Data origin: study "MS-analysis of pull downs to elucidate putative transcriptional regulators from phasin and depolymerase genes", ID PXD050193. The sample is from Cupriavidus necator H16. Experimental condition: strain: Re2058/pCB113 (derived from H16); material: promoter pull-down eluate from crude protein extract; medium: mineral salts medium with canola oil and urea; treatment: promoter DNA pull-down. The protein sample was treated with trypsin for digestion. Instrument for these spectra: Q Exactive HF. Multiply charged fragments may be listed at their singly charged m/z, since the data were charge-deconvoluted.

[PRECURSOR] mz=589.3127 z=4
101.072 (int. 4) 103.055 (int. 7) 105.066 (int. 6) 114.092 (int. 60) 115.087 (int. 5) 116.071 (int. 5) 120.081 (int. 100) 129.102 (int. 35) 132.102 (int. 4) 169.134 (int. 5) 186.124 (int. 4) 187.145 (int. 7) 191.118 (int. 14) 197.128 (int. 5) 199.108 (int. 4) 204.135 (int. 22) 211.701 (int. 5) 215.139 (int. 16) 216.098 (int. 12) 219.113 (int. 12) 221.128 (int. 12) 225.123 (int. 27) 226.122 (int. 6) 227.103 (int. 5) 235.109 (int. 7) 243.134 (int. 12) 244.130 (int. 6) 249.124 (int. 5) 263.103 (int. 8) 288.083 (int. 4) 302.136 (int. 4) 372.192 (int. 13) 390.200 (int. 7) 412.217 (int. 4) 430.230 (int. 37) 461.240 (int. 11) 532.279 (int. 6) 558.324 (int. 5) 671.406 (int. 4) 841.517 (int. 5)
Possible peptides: {"(ac)-VTFAADTLFDFDKAVLKPEGK": 0.40, "something else": 0.60}
Ion assignments:
101.072 (int. 4)[n/a] 103.055 (int. 7)[n/a] 105.066 (int. 6)[n/a] 114.092 (int. 60)[a1] 115.087 (int. 5)[n/a] 116.071 (int. 5)[n/a] 120.081 (int. 100)[imm(F)] 129.102 (int. 35)[y1-H2O] 132.102 (int. 4)[n/a] 169.134 (int. 5)[n/a] 186.124 (int. 4)[y2-H2O] 187.145 (int. 7)[n/a] 191.118 (int. 14)[FA-CO internal] 197.128 (int. 5)[n/a] 199.108 (int. 4)[PE-CO internal] 204.135 (int. 22)[y2] 211.701 (int. 5)[n/a] 215.139 (int. 16)[a2] 216.098 (int. 12)[n/a] 219.113 (int. 12)[FA internal] 221.128 (int. 12)[TF-CO internal] 225.123 (int. 27)[b2-H2O] 226.122 (int. 6)[n/a] 227.103 (int. 5)[PE internal] 235.109 (int. 7)[FD-CO internal] 243.134 (int. 12)[b2] 244.130 (int. 6)[DK internal] 249.124 (int. 5)[TF internal] 263.103 (int. 8)[FD internal] 288.083 (int. 4)[n/a] 302.136 (int. 4)[n/a] 372.192 (int. 13)[b3-H2O] 390.200 (int. 7)[b3] 412.217 (int. 4)[y4-H2O] 430.230 (int. 37)[y4] 461.240 (int. 11)[b4] 532.279 (int. 6)[b5] 558.324 (int. 5)[y5] 671.406 (int. 4)[y6] 841.517 (int. 5)[y8]